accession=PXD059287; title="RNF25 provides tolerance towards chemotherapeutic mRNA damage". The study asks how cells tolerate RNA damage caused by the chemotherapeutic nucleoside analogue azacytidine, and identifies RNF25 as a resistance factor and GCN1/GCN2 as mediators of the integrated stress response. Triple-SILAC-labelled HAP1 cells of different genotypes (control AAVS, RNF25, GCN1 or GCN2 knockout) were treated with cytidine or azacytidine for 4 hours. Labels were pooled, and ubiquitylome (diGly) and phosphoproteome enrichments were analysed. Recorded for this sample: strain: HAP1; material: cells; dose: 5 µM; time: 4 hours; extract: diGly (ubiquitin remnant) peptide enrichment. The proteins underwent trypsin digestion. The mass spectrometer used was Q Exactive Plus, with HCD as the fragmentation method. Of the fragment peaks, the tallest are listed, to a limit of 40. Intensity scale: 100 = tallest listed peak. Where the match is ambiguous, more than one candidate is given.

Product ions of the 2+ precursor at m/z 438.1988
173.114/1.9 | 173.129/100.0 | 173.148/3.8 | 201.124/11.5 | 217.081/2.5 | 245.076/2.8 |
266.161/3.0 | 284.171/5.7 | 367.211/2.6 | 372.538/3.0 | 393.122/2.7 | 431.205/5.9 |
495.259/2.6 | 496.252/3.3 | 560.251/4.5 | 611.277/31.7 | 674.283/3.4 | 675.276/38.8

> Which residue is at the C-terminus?
Lysine, i.e. K.

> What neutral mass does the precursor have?
874.383 Da, calculated as (m/z − 1.00728) × 2.

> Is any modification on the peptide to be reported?
Yes. Modification entry: oxidation on M5 and a heavy SILAC label on K7.

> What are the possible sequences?
- SLDEM[+15.9949]EK[+8.0142] | 0.99

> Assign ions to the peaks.
284.171 = y2 +EK[+8.0142], 431.205 = y3 +M[+15.9949], 560.251 = y4 +E, 675.276 = y5 +D, 201.124 = b2 +SL, 266.161 = y2-H2O, 367.211 = y3-CH4SO, 496.252 = y4-CH4SO, 611.277 = y5-CH4SO, 173.129 = a2, 217.081 = internal DE-CO, 245.076 = internal DE

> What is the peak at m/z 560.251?
That's y4 at m/z 560.251, in other words the last 4 residues (EMEK), charge 1+.

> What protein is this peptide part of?
Splicing factor, proline- and glutamine-rich (SFPQ, P23246), residues 496 to 502.

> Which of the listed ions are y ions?
y2, y3, y4 and y5.